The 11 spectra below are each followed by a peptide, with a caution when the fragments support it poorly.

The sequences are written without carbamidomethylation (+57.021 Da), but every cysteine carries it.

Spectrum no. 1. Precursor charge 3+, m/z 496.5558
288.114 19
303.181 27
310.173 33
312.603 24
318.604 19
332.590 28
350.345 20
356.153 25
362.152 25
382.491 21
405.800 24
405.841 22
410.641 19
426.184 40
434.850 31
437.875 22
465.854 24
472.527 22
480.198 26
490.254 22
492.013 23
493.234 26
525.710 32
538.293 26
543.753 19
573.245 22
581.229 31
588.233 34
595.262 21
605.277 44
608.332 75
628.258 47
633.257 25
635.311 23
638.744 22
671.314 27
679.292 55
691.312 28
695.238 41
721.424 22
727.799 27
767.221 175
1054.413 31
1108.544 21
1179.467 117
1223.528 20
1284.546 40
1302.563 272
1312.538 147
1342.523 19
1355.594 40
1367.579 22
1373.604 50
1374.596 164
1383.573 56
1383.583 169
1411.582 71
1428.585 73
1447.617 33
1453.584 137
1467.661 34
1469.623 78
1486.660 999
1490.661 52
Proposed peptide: NAGNEQDLGIQYK with a potassium ion in place of a proton (+37.956 Da) (unlocalised), speculative, 35%
Ion assignments:
310.17: y2
608.33: y5
721.42: y6
1302.56: y11
1373.60: y12
767.22: b7
1284.55: y11-18
1355.59: y12-18

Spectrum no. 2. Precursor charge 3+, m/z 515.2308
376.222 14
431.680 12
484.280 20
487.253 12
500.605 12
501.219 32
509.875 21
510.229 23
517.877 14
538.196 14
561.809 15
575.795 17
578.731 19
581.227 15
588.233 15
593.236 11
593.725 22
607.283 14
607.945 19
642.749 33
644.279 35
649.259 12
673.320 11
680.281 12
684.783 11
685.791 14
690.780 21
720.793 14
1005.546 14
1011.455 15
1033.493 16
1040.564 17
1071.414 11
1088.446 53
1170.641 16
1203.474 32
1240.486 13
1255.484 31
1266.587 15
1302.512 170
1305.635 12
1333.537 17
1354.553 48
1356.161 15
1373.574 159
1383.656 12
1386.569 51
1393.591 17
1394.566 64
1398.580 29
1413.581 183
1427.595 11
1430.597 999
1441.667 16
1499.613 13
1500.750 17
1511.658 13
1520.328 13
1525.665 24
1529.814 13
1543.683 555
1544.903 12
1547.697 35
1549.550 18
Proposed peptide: no confident match

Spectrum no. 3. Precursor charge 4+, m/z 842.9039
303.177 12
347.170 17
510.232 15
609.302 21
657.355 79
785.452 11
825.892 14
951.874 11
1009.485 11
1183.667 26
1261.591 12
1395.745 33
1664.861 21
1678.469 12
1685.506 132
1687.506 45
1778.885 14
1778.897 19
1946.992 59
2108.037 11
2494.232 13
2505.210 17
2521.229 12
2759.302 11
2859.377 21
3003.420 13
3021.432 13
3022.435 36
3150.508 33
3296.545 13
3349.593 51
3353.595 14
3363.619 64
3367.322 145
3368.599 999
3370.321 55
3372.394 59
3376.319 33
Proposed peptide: AFQYVETHGEVCPAN[Ammonia-loss]WTPDSPTIKPSPAASK, speculative, 35%
Ion assignments:
657.36: y7
785.45: y8
1183.67: y12
1395.75: y14
2108.04: y20
2859.38: y27
3022.44: y28
3150.51: y29
347.17: b3
510.23: b4
609.30: b5
1261.59: b11
1664.86: y16-18
3368.60: p

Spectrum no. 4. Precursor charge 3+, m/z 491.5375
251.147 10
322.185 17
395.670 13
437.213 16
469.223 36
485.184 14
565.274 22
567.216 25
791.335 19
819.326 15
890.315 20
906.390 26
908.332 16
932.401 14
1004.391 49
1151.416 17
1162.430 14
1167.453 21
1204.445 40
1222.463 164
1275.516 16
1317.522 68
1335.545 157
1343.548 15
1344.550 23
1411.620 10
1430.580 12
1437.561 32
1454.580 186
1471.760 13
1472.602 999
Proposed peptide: ESVQVPDDQDFR, carrying a potassium ion in place of a proton (+37.956 Da) at an undetermined site, tentative, 40%
Ion assignments:
322.19: y2
437.21: y3
565.27: y4
1343.55: y11
908.33: b8
1151.42: b10
890.32: b8-18
1472.60: p
1344.55: y11 M+1

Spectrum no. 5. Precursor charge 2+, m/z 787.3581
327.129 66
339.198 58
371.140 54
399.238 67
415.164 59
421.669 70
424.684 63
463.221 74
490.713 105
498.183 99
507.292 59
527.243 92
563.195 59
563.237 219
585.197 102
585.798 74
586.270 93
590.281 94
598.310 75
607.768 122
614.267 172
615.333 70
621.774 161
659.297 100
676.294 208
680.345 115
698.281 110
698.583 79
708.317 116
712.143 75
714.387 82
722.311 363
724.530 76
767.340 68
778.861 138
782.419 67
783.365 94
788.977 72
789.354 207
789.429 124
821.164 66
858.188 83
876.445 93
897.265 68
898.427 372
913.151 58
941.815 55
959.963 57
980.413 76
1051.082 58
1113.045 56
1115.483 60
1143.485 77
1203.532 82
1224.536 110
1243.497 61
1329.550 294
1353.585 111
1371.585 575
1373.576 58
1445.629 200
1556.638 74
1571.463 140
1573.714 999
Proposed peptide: TGDTGMLPANYVEAI with a sodium ion in place of a proton (+21.982 Da); the site is not settled, tentative, 40%
Ion assignments:
876.45: y8
585.20: b6
698.28: b7
980.41: b10
1143.49: b11
1371.59: b13
1224.54: b12-18
1353.59: b13-18
1115.48: a11
778.86: p-17^2
1573.71: p

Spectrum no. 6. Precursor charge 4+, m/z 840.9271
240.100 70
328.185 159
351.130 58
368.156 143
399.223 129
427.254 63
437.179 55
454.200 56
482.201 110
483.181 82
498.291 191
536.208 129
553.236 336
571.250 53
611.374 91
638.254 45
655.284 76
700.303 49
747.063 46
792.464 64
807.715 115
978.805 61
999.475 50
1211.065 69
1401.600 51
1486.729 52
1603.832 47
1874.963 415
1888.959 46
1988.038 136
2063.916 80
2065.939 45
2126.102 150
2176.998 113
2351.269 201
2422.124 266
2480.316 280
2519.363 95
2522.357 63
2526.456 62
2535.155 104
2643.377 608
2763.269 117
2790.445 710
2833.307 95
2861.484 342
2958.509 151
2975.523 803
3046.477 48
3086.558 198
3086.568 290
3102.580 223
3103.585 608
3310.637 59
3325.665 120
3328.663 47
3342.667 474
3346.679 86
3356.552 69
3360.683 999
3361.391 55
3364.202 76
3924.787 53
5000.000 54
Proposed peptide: EQQNAFYEILHLPNLTEEQRN[Deamidated]GFIQSLK, fair, 65%; else EQQNAFYEILHLPN[Deamidated]LTEEQRNGFIQSLK, speculative, 10%; else EQQNAFYEILHLPNLTEEQ[Deamidated]RNGFIQSLK, speculative, 10%
The doubt is over which residue is modified.
Protein match: Immunoglobulin G-binding protein A (spa, P38507)
Ion assignments, assuming the first:
792.46: y7
1874.96: y16
1988.04: y17
2351.27: y20
2480.32: y21
2643.38: y22
2790.45: y23
2861.48: y24
2975.52: y25
3103.59: y26
571.25: b5
1486.73: b12
2958.51: y25-17
3086.56: y26-17
240.10: b2-18
368.16: b3-18
482.20: b4-18
483.18: b4-17
553.24: b5-18
700.30: b6-18
3360.68: p

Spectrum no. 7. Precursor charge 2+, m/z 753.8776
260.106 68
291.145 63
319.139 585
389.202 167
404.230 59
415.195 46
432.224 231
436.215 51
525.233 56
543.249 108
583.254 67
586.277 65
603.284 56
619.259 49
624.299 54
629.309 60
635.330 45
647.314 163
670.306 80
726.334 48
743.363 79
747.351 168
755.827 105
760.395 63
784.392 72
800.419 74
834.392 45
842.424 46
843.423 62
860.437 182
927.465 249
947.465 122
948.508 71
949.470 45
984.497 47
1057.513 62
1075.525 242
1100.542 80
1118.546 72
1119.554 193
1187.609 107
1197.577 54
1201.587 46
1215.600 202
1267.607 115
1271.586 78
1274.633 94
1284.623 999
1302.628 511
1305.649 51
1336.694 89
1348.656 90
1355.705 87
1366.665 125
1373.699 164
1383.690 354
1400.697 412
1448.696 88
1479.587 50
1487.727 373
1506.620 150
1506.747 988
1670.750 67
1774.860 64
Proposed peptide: NGFIQSLKDDPSVS, firm, 99%
Calculated monoisotopic mass: 1505.7362 Da | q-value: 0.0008 | Protein match: Immunoglobulin G-binding protein A (spa, P38507)
Ion assignments:
389.20: y4
619.26: y6
747.35: y7
860.44: y8
947.47: y9
1075.53: y10
319.14: b3
432.22: b4
647.31: b6
760.40: b7
1118.55: b10
1215.60: b11
1302.63: b12
842.42: y8-18
1057.51: y10-18
415.20: b4-17
629.31: b6-18
1100.54: b10-18
1197.58: b11-18
1284.62: b12-18
1383.69: b13-18
291.15: a3
404.23: a4
1187.61: a11
1274.63: a12
1506.75: p

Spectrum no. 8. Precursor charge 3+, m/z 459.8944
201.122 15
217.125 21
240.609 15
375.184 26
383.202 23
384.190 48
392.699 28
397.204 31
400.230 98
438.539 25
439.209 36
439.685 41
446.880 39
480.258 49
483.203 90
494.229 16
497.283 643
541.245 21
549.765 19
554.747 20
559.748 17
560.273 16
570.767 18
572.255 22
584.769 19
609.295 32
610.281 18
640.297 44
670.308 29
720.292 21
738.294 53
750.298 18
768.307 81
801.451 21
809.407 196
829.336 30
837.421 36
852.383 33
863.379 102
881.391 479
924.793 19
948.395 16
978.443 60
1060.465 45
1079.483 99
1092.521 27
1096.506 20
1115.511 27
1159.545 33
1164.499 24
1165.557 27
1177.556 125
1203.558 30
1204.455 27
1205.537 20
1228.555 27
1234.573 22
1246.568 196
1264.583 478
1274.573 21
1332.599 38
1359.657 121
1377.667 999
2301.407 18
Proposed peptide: LSVISVEDPPQR, carrying a calcium ion in place of two protons (+37.947 Da) at an undetermined site, good, 90%
Protein match: Electron transfer flavoprotein subunit beta (ETFB, P38117)
Ion assignments:
400.23: y3
497.28: y4
439.69: y7^2
483.20: y8^2
1177.56: y10
1264.58: y11
201.12: b2
881.39: b8
978.44: b9
1203.56: b11
383.20: y3-17
480.26: y4-17
1060.47: y9-18
1159.55: y10-18
1246.57: y11-18
863.38: b8-18
1377.67: p

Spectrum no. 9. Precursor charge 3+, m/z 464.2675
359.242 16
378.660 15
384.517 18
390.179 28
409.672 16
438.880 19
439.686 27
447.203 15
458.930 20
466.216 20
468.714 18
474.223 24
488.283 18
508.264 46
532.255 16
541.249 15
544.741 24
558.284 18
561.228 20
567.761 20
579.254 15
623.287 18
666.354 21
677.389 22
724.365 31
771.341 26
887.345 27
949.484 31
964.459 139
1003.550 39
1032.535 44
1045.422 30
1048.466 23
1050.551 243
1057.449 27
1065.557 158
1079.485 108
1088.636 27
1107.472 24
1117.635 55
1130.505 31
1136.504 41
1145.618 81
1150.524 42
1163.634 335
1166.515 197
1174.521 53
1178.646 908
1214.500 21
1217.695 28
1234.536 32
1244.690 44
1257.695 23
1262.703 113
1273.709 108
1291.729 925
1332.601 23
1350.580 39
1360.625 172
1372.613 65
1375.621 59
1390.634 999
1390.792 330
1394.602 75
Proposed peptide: not identified

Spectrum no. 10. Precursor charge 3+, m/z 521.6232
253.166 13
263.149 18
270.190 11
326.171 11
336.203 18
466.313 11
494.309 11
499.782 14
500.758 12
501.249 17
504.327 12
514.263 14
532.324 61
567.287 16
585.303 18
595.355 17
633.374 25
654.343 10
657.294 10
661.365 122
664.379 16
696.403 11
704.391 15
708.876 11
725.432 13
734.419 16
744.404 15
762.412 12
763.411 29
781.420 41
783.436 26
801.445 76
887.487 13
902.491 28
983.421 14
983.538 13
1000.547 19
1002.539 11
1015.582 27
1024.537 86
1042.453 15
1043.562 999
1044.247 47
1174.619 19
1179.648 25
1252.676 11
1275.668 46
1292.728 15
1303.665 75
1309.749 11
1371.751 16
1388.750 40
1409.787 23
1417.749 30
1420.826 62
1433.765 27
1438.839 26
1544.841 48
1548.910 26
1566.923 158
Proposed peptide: NGVGKVGDQILLAIK with a calcium ion in place of two protons (+37.947 Da) (unlocalised), tentative, 40%
Ion assignments:
1292.73: y12
696.40: y13^2
1303.67: b13
708.88: b14^2
1275.67: a13

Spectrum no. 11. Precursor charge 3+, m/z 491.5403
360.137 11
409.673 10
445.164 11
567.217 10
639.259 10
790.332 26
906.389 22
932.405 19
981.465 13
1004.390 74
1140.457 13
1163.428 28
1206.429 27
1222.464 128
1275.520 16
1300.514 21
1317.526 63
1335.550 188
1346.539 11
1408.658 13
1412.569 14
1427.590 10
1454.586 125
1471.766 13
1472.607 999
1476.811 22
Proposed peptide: none found

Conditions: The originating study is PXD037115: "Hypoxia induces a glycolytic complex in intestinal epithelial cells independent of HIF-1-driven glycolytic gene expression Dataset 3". The biological material was derived from Homo sapiens. The study asks how hypoxia promotes glycolysis beyond HIF-1-driven transcription of glycolytic enzymes. Rate-limiting glycolytic enzymes were immunoprecipitated from Caco-2 intestinal epithelial cells kept in normoxia or hypoxia (1% O2), and their interactomes were analysed by mass spectrometry. The proteins were cleaved with trypsin. The instrument in this experiment was Q Exactive. The peak lists were processed by MaxQuant, which moves fragments of known charge to their 1+ m/z.